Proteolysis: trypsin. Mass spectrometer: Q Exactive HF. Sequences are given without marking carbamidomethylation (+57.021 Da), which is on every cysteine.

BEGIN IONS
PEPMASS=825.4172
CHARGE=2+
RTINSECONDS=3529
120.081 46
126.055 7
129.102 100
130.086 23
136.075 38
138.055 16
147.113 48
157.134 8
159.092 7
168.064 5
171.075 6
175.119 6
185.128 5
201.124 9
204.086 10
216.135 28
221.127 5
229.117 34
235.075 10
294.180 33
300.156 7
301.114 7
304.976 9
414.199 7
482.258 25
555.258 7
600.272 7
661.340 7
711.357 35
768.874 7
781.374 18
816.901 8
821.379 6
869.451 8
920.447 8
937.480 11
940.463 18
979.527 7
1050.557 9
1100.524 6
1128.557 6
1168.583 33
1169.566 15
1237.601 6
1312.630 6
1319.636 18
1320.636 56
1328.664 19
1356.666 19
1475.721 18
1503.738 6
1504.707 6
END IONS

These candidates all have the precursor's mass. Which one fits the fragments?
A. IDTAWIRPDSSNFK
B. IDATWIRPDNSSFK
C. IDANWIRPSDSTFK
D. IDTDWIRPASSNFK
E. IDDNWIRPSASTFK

Answer: C

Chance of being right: 99%
Identified fragments: {"immonium F": 120.081, "y1-18": 129.102, "y1-17": 130.086, "y1": 147.113, "immonium W": 159.092, "a2": 201.124, "b2": 229.117, "y2": 294.180, "b3": 300.156, "int(DAN)": 301.114, "b4": 414.199, "y4": 482.258, "b5": 600.272, "y12^2+": 711.357, "y13^2+": 768.874, "y7": 781.374, "precursor-17^2+": 816.901, "b7": 869.451, "y8-17": 920.447, "y8": 937.480, "y9": 1050.557, "b10": 1168.583, "b11-18": 1237.601, "a12": 1328.664, "b12": 1356.666, "a13": 1475.721, "b13": 1503.738}